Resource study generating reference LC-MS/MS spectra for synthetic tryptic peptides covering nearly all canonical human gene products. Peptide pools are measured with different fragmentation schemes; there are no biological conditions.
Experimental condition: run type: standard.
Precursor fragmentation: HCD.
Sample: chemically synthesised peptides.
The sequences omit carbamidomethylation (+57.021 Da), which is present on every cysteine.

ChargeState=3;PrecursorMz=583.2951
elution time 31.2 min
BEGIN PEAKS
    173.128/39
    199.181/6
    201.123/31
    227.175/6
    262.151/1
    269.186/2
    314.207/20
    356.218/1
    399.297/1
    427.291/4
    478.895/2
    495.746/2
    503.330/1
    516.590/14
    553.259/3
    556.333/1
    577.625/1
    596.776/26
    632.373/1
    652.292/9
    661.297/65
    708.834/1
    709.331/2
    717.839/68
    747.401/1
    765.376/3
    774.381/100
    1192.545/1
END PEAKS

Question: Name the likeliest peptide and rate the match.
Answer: SILLESDNEDEKLSR (0.99)

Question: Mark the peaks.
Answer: [(173.128, "a(2)"), (199.181, "internal IL-CO"), (201.123, "b(2)"), (227.175, "internal IL"), (262.151, "y(2)"), (314.207, "b(3)"), (356.218, "internal LLE"), (399.297, "a(4)"), (427.291, "b(4)"), (478.895, "y(12)+++"), (495.746, "y(8)++"), (503.330, "y(4)"), (516.590, "y(13)+++"), (553.259, "y(9)++"), (556.333, "b(5)"), (577.625, "parent-NH3+++"), (596.776, "y(10)++"), (632.373, "y(5)"), (652.292, "y(11)-H2O++"), (661.297, "y(11)++"), (708.834, "y(12)-H2O++"), (709.331, "y(12)-NH3++"), (717.839, "y(12)++"), (747.401, "y(6)"), (765.376, "y(13)-H2O++"), (774.381, "y(13)++"), (1192.545, "y(10)")]